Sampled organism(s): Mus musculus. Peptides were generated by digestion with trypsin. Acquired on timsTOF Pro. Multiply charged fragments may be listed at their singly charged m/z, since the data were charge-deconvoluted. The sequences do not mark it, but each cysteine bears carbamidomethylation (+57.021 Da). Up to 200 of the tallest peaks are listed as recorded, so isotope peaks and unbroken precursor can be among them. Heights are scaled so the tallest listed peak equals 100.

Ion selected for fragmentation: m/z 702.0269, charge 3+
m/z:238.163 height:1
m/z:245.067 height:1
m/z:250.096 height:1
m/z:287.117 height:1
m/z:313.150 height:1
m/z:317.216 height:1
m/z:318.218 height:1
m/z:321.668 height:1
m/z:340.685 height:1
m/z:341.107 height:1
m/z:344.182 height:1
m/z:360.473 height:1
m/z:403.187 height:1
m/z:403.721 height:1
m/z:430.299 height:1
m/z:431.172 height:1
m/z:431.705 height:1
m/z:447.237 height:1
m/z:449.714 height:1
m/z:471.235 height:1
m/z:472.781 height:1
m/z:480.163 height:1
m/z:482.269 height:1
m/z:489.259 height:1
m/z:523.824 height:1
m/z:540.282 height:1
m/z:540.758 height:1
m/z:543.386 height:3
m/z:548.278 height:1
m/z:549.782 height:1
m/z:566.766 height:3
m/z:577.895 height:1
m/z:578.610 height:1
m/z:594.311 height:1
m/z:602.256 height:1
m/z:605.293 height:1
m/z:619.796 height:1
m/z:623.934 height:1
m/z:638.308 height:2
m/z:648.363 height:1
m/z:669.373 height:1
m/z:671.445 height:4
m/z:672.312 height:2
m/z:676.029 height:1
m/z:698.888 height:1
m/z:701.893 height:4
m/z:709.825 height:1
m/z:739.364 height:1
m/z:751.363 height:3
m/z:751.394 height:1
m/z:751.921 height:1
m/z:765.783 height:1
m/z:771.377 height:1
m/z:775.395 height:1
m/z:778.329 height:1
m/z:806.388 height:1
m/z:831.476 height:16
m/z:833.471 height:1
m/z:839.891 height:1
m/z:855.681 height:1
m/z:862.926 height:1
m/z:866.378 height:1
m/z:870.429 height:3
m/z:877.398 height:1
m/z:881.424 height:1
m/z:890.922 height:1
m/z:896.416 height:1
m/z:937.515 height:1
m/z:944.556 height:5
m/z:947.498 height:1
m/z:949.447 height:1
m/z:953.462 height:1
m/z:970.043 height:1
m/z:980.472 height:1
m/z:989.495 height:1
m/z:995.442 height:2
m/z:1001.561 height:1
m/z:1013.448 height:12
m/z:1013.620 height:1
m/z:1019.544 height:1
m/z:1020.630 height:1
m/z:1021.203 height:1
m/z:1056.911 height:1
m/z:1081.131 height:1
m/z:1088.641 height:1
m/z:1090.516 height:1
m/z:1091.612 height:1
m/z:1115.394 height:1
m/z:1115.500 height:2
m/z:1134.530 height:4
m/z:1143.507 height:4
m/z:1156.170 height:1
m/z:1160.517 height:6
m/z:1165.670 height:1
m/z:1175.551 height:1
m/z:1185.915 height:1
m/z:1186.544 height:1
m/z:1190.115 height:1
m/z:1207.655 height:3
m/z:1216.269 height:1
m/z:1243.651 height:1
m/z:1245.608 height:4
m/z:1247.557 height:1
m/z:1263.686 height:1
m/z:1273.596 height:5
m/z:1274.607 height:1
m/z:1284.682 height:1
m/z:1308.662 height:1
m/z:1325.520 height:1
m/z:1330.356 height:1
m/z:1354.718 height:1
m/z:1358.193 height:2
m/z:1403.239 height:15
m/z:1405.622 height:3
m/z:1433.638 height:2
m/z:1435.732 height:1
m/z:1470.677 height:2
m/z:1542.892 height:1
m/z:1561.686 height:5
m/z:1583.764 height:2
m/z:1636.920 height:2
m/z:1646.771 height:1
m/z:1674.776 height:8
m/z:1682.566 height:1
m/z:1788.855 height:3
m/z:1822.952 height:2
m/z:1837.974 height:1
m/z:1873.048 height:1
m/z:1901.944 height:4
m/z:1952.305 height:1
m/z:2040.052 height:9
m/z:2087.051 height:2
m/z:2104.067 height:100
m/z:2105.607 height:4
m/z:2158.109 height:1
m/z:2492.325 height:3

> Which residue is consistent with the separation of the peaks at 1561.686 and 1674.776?
The gap equals 113.090 and corresponds to leucine or isoleucine (L/I), which has a residue mass of 113.084.

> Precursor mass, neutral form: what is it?
Applying (m/z − 1.00728) × 3 yields 2103.059 Da.

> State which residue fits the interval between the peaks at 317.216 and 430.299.
The separation is 113.083, consistent with leucine or isoleucine (L/I) at residue mass 113.084.

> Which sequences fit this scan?
1. M[Oxidation]RGKDFFDFICQLILGK: near certain, 99%

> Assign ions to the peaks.
287.117 = b2-NH3, 317.216 = y3, 430.299 = y4, 449.714 = b7^2, 472.781 = y8^2, 489.259 = b4, 543.386 = y5, 671.445 = y6, 751.363 = b6, 831.476 = y7, 944.556 = y8, 949.447 = b8-CH4SO, 995.442 = b8-H2O, 1013.448 = b8, 1091.612 = y9, 1143.507 = b9-NH3, 1160.517 = b9, 1245.608 = a10, 1273.596 = b10, 1274.607 = b10 iso1, 1433.638 = b11, 1561.686 = b12, 1646.771 = a13, 1674.776 = b13, 2104.067 = prec

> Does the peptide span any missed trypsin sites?
Missed sites: 2, after R2 and K4.

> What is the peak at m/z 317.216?
The peak at m/z 317.216 is assigned to y3, which represents the last 3 residues (LGK), charge 1+.